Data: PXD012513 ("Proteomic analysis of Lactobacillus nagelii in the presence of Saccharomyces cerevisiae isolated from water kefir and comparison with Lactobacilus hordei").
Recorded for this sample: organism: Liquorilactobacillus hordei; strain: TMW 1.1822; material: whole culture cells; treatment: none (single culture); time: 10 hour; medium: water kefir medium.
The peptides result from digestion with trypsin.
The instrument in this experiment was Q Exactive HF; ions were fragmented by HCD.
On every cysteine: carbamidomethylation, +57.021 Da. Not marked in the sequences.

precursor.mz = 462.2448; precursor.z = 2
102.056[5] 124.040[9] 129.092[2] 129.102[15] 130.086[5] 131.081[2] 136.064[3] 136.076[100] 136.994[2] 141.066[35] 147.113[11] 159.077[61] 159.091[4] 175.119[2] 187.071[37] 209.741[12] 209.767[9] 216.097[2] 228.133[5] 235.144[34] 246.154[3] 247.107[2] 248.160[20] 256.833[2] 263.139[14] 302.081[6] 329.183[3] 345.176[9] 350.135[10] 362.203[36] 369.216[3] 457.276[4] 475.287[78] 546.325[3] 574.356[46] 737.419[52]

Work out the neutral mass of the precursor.
922.475 Da, the result of (m/z minus 1.00728) times 2.

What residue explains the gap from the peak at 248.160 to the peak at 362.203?
It works out to 114.043, which fits asparagine (N) (residue mass 114.043).

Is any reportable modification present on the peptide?
No.

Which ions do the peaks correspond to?
147.113 -> y1 +K | 248.160 -> y2 +T | 362.203 -> y3 +N | 475.287 -> y4 +I | 574.356 -> y5 +V | 737.419 -> y6 +Y | 369.216 -> y6^2 | 187.071 -> b2 +GE | 350.135 -> b3 +Y | 129.102 -> y1-H2O | 130.086 -> y1-NH3 | 345.176 -> y3-NH3 | 457.276 -> y4-H2O | 159.077 -> a2 | 216.097 -> internal NT | 228.133 -> internal IN | 235.144 -> internal YV-CO | 263.139 -> internal YV | 329.183 -> internal INT | 102.056 -> immonium E | 136.076 -> immonium Y

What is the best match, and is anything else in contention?
GEYVINTK
Conf.: firm